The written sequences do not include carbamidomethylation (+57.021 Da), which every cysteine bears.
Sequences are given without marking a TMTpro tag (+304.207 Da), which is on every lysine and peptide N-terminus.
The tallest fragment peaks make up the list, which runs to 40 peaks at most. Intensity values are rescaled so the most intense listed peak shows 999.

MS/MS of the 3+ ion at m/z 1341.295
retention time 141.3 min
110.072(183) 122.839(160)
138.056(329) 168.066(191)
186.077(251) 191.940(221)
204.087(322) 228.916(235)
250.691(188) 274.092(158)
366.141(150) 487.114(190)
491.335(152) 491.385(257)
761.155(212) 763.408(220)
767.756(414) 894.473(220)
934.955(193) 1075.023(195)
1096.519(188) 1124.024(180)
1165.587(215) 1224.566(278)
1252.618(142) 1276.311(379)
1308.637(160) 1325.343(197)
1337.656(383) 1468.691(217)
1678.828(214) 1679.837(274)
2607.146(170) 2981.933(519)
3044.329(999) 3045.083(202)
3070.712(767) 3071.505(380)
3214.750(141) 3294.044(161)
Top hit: NCALSMDQIPDLHS[+79.9663]PLS[+79.9663]PISESPSSPAYSTVTR
Assignment confidence: 0.90
Modified residues: phosphorylation on S14 and phosphorylation on S17 | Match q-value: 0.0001 | Protein: SH2 domain-containing protein 3C (Sh2d3c, Q9QZS8) | Organism: Mus musculus | Neutral mass: 4020.863 Da | Residues whose order the peaks leave open: N1-L4, S5-D7, P10-S17, P18-I19, S20-E21, P23-S25, P26-R33
Assigned peaks: y(8) (894.473); y(11) (1165.587); y(12) (1252.618); y(14) (1468.691); y(16) (1678.828); b(4) (763.408); b(7) (1096.519); b(8) (1224.566); b(9) (1337.656); b(14)-H3PO4(2+) (934.955); p-H3PO4(3+) (1308.637); imm H (110.072); y(16) iso1 (1679.837)

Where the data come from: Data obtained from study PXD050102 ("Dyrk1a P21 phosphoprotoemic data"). Organism of origin: Mus musculus. Recorded for this sample: material: whole brain; time: postnatal day 21; extract: phosphopeptide immunoaffinity enrichment. Digestion of the proteins employed trypsin. Fragment spectra were generated by HCD and measured on Orbitrap Fusion.